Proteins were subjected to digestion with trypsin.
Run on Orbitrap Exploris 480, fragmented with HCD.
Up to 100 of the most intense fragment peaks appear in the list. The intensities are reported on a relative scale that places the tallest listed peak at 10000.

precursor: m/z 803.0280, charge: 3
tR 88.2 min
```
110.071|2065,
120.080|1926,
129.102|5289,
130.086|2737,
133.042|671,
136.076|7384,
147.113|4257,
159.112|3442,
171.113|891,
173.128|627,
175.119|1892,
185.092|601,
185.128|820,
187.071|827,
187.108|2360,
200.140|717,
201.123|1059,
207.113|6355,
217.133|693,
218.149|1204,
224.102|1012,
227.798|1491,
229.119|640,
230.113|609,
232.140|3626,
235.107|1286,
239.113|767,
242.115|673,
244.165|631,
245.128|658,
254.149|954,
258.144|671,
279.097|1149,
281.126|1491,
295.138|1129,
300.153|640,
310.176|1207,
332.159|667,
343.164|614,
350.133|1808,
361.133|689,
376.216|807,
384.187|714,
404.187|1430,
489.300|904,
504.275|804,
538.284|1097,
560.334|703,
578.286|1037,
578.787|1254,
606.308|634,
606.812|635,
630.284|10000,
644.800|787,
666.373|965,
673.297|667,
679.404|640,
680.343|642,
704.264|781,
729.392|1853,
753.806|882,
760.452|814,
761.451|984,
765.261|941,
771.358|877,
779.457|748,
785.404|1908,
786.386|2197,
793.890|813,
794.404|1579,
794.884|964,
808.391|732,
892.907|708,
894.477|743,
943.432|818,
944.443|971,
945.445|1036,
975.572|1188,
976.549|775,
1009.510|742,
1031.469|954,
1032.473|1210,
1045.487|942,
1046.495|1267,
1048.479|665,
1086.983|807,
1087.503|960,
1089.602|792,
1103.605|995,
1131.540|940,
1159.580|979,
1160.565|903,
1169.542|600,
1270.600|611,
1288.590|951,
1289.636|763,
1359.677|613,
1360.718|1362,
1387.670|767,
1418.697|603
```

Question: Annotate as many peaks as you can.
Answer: 147.113 (y1 +K); 310.176 (y2 +Y); 538.284 (y4 +DI); 666.373 (y5 +K); 779.457 (y6 +I); 894.477 (y7 +D); 1009.510 (y8 +D); 1169.542 (y9 +C(cam)); 1270.600 (y10 +T); 892.907 (y14^2+); 943.432 (y15^2+ +T); 1086.983 (y18^2+ +DAT); 235.107 (b2 +AY); 350.133 (b3 +D); 129.102 (y1-H2O); 130.086 (y1-NH3); 761.451 (y6-H2O); 207.113 (a2); 110.071 (imm H); 120.080 (imm F); 133.042 (imm C(cam)); 136.076 (imm Y)

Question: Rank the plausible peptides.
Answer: AYDATTHFETTC(cam)DDIKDIYK
ID confidence: confident
Not ruled out: -

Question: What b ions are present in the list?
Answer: b2 and b3.

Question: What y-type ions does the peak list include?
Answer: y1, y2, y4, y5, y6, y7, y8, y9, y10, y14, y15 and y18.

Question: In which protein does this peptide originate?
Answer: Rab GDP dissociation inhibitor beta (Gdi2, Q61598), residues 403 to 422.